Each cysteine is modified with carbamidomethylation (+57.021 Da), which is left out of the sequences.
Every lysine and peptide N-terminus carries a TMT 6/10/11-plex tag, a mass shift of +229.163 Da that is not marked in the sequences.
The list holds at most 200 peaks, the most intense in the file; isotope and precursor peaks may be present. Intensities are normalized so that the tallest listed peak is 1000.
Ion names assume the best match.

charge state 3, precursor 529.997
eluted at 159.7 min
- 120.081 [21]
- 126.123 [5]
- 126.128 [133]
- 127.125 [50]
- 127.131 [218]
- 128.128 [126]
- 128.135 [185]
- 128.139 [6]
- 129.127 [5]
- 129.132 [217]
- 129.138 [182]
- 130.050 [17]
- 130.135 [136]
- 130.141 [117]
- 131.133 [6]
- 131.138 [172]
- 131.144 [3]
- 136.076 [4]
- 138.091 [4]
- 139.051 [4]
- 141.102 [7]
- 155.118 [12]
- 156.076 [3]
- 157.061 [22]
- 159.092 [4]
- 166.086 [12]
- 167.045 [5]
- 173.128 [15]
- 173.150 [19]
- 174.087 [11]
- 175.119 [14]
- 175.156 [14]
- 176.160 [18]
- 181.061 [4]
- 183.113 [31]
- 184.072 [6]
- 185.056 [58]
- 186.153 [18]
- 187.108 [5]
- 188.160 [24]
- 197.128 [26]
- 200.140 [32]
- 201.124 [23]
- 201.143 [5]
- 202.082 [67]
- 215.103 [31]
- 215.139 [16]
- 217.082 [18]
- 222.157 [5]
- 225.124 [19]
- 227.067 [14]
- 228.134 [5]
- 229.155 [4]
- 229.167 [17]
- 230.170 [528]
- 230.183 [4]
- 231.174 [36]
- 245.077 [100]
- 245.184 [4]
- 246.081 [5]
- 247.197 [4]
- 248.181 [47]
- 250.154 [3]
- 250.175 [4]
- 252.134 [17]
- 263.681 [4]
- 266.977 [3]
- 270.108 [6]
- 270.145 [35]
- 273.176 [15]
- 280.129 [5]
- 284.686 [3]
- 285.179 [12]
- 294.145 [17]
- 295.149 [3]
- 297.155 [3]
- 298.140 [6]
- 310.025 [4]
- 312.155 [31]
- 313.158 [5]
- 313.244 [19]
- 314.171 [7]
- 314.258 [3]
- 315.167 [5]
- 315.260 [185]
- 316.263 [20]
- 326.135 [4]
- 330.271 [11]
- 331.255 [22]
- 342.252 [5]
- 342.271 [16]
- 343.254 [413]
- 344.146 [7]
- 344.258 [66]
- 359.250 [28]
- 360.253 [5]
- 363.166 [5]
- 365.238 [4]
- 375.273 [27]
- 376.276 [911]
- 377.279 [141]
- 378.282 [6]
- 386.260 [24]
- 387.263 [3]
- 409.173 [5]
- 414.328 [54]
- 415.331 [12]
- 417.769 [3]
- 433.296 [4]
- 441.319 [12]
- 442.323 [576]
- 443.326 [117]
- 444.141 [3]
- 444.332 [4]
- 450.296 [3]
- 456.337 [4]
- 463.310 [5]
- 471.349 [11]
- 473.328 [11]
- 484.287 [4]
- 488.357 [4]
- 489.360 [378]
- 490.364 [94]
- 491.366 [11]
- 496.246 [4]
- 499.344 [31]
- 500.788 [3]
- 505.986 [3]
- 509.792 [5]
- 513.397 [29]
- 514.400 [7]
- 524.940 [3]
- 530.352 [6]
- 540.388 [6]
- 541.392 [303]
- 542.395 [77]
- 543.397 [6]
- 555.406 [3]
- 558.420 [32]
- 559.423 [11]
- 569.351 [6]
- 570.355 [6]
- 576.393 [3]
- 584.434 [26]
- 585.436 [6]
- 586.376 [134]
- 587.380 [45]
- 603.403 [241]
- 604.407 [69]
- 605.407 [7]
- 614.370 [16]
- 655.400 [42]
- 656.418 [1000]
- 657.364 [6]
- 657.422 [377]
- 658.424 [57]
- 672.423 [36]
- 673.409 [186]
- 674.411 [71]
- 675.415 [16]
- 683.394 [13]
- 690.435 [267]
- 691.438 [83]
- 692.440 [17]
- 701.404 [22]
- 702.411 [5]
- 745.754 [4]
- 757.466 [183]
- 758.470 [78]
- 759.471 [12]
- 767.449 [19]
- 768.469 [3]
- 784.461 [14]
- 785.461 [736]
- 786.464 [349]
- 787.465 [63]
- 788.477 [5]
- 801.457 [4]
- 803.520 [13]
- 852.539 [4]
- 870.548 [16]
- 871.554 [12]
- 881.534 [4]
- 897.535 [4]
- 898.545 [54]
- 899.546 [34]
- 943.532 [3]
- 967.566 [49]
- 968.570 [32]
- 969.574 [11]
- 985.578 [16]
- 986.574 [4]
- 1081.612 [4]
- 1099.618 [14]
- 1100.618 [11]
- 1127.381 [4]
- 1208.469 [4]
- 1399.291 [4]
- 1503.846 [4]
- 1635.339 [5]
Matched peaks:
b4	656.418
y1	376.276
b5	785.461
b2	442.323
tag ion	230.170
b1	343.254
y2	489.360
b4 isotope	657.422
b5 isotope	786.464
b3	541.392
y4	690.435
y3	603.403
reporter	127.131
reporter	129.132
y4-NH3	673.409
reporter	128.135
a1	315.260
a5	757.466
reporter	129.138
reporter	131.138
y1 isotope	377.279
reporter	130.135
y3-NH3	586.376
reporter	126.128
reporter	128.128
b2 isotope	443.326
reporter	130.141
int. DE	245.077
y2 isotope	490.364
y4 isotope	691.438
a5 isotope	758.470
b3 isotope	542.395
y4-NH3 isotope	674.411
y3 isotope	604.407
int. SN	202.082
b1 isotope	344.258
b5 2nd isotope	787.465
b4 2nd isotope	658.424
a2	414.328
b6	898.545
reporter	127.125
b7-H2O	967.566
y3-NH3 isotope	587.380
y4-H2O	672.423
tag ion isotope	231.174
b6 isotope	899.546
int. NL-CO	200.140
b7-H2O isotope	968.570
int. LS-H2O	183.113
int. VD	215.103
a3	513.397
y1-NH3	359.250
int. LS	201.124
a1 isotope	316.263
b5-H2O	767.449
int. DE-CO	217.082
y4 2nd isotope	692.440
a6	870.548
y4-NH3 2nd isotope	675.415
b7	985.578
int. LS-CO	173.128
b8	1099.618
int. DE-H2O	227.067
y5	803.520
a2 isotope	415.331
a5 2nd isotope	759.471
a6 isotope	871.554
y2 2nd isotope	491.366
y2-H2O	471.349
b7-H2O 2nd isotope	969.574
int. SN-CO	174.087
b8 isotope	1100.618
int. VVD	314.171
a3 isotope	514.400
int. VDE	344.146
y3 2nd isotope	605.407
reporter	128.139
int. SN-H2O	184.072
y1 2nd isotope	378.282
reporter	131.133
b3 2nd isotope	543.397
int. NL	228.134
int. LSN	315.167
int. NL-CO isotope	201.143
reporter	126.123
reporter	129.127
int. DE isotope	246.081
int. VD-CO	187.108
y1-NH3 isotope	360.253
y2²⁺	245.184
b8-H2O	1081.612
int. VDE-H2O	326.135
b7 isotope	986.574
b2 2nd isotope	444.332
int. LSN-H2O	297.155
reporter	131.144
Best match: IVVDELSNLK [99%]
Matched intensity: 90% | Cleavages seen: 9 of 9 | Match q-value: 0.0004 | Protein: ASNSD1 upstream open reading frame protein (ASDURF, L0R819) | Location: 36-45 | Organism: Homo sapiens | Measured neutral mass: 1586.969 Da

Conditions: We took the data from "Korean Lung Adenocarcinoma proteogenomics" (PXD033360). The sample was obtained from Homo sapiens. Sample conditions: material: lung tissue; clinical group: never-smoker lung adenocarcinoma without EGFR or ALK alteration; extract: tryptic peptides, high-pH reversed-phase fraction, global proteome; fraction: 6. Proteolysis was carried out with trypsin. MS2 spectra: HCD, acquired on Q Exactive.